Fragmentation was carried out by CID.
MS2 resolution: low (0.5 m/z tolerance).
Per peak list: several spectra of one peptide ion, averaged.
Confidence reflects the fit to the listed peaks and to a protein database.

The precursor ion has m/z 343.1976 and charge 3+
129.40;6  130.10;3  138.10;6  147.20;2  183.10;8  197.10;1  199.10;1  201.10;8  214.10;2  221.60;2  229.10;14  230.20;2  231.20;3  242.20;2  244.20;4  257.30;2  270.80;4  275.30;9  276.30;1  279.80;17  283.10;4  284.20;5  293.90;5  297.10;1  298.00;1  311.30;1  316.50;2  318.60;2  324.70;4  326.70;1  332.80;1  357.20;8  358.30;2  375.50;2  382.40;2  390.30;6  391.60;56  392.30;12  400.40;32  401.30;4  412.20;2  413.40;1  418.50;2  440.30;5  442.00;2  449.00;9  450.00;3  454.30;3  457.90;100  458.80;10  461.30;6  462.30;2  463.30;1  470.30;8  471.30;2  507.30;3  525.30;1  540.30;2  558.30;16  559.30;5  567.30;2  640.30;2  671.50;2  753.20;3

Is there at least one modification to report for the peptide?
Nope.

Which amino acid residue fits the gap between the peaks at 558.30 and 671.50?
For a gap of 113.20, the match is leucine or isoleucine (L/I), with residue mass 113.08.

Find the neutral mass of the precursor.
1026.571 Da, found by subtracting 1.00728 from the m/z and multiplying the difference by 3.

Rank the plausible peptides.
#1 LDQLPADKK (99%)

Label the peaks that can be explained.
y8 2+: 457.90
y7 2+: 400.40
y5 2+: 279.80
y5: 558.30
b2: 229.10
y8-H2O 2+: 449.00
y2: 275.30
b4: 470.30
b3: 357.20
a2: 201.10
y4: 461.30
y2 2+: 138.10
y3: 390.30
b5 2+: 284.20
y5 M+1: 559.30
y1-NH3: 130.10
y4 2+: 231.20
y4 M+1: 462.30
y6: 671.50
b3 M+1: 358.30
b4 M+1: 471.30